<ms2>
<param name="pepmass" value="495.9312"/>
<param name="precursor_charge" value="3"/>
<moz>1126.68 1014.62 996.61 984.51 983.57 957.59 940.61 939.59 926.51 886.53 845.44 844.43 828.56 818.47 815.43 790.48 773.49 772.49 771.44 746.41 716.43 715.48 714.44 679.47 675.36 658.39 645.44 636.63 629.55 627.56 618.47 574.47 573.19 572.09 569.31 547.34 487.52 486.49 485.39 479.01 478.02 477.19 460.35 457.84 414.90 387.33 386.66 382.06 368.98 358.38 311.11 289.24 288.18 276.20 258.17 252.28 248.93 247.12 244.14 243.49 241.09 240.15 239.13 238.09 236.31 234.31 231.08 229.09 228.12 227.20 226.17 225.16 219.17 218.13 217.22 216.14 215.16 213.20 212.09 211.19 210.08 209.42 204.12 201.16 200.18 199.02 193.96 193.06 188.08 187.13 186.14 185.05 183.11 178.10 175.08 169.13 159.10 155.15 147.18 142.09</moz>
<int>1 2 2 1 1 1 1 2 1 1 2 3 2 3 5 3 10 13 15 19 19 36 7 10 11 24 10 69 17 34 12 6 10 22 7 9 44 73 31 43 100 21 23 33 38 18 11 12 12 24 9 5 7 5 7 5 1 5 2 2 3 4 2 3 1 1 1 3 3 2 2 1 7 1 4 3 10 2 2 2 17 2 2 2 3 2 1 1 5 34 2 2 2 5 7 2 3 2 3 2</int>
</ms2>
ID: DVEK[+57.0215]ELPDKVEK - 0.30; alternatively DVEKE[+57.0215]LPDKVEK - 0.25; alternatively DVE[+57.0215]KELPDKVEK - 0.15; alternatively another sequence or form - 0.30
Too few site-determining ions to place the modification firmly.
Interpreted peaks (best match): y1 at 147.18, y2 at 276.20, y4^2+ at 252.28, y5 at 618.47, y6 at 715.48, y6^2+ at 358.38, y7^2+ at 414.90, y9^2+ at 572.09, y10^2+ at 636.63, y11^3+ at 457.84, b2 at 215.16, b5 at 658.39, b6 at 771.44, b6^2+ at 386.66, y2-H2O at 258.17, y4-H2O at 485.39, y10-H2O^2+ at 627.56, b9-H2O^2+ at 547.34, a2 at 187.13, y6 M+1 at 716.43

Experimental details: The biological material was derived from Saccharomyces cerevisiae. Sample details: material: Snf2-GFP affinity purification; extract: GFP nanobody pull-down, in-gel trypsin digest. Peptides were produced with trypsin as the protease. The measurements were made on Orbitrap Fusion. Fragment tolerance: 0.5 m/z.